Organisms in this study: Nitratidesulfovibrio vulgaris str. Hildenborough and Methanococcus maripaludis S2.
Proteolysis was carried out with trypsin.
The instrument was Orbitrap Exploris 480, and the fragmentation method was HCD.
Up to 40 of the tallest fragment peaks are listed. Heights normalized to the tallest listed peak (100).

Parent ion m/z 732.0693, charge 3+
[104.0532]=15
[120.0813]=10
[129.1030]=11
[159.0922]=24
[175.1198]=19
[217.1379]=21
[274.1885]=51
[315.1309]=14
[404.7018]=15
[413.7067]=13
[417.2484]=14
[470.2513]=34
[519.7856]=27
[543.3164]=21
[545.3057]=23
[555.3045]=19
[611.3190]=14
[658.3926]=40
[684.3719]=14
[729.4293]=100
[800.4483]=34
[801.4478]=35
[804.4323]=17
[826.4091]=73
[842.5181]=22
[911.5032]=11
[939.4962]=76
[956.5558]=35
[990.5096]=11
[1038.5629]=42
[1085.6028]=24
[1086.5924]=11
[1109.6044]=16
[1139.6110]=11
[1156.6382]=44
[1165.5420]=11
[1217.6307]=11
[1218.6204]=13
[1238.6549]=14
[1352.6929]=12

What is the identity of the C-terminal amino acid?
Arginine (R).

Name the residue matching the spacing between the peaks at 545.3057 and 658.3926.
The two peaks differ by 113.0869; this matches leucine or isoleucine (L/I), residue mass 113.0841.

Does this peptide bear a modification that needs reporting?
No, none.

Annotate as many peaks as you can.
175.1198 [y1]; 417.2484 [y3]; 545.3057 [y4]; 658.3926 [y5]; 729.4293 [y6]; 842.5181 [y7]; 956.5558 [y8]; 1085.6028 [y9]; 1156.6382 [y10]; 611.3190 [b5]; 826.4091 [b7]; 413.7067 [b7++]; 939.4962 [b8]; 470.2513 [b8++]; 1038.5629 [b9]; 519.7856 [b9++]; 1109.6044 [b10]; 555.3045 [b10++]; 1238.6549 [b11]; 1352.6929 [b12]; 1139.6110 [y10-NH3]; 404.7018 [b7-H2O++]; 911.5032 [a8]; 315.1309 [int. AEN]

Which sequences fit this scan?
* RPEVESQLVAENIALQLER, very high, 99%

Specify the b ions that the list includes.
b5, b7, b8, b9, b10, b11 and b12.

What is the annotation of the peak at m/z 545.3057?
m/z 545.3057: y4, the last 4 residues (QLER), charge 1+.

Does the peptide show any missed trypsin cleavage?
Zero missed sites.

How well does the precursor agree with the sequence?
The deviation from the calculated m/z of 732.0657 is +4.9 ppm.